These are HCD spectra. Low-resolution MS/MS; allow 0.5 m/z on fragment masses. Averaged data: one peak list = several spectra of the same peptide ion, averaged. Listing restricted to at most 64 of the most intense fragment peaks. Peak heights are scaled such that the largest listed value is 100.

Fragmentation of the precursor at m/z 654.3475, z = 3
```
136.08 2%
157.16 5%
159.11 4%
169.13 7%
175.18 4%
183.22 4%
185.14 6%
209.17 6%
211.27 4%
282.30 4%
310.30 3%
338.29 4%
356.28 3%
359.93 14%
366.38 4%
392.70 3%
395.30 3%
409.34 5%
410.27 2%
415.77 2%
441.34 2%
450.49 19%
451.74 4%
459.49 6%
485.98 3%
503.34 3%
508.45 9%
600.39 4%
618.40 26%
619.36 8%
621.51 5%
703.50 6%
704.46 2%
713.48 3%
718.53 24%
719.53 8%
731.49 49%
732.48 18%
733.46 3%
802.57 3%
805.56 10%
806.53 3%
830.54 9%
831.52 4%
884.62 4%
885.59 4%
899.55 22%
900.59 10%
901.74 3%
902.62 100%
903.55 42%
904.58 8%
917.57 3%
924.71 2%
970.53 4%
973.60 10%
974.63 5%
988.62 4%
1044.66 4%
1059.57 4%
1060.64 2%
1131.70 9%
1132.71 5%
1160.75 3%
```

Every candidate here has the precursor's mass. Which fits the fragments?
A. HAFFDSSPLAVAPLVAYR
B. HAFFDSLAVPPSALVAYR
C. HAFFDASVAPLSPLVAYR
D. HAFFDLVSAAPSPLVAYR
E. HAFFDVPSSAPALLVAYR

HAFFDLVSAAPSPLVAYR (D). Matched b and y ion counts: 13 for A, 12 for B, 14 for C, 26 for D and 18 for E.

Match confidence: 99%
Ions assigned:
136.08: Imm-Y
157.16: y1-H2O
175.18: y1
209.17: b2
356.28: b3
359.93: y6++
366.38: b6++
409.34: y3
415.77: b7++
450.49: b8-H2O++
503.34: b4
508.45: y4
600.39: b5-H2O
618.40: b5
619.36: b5 iso1
621.51: y5
703.50: a6
713.48: b6-H2O
718.53: y6
719.53: y6 iso1
731.49: b6
732.48: b6 iso1
805.56: y7
806.53: y7 iso1
830.54: b7
831.52: b7 iso1
884.62: y8-H2O
899.55: b8-H2O
900.59: b8-H2O iso1
902.62: y8
903.55: y8 iso1
917.57: b8
970.53: b9-H2O
973.60: y9
974.63: y9 iso1
988.62: b9
1044.66: y10
1059.57: b10
1060.64: b10 iso1
1131.70: y11
1132.71: y11 iso1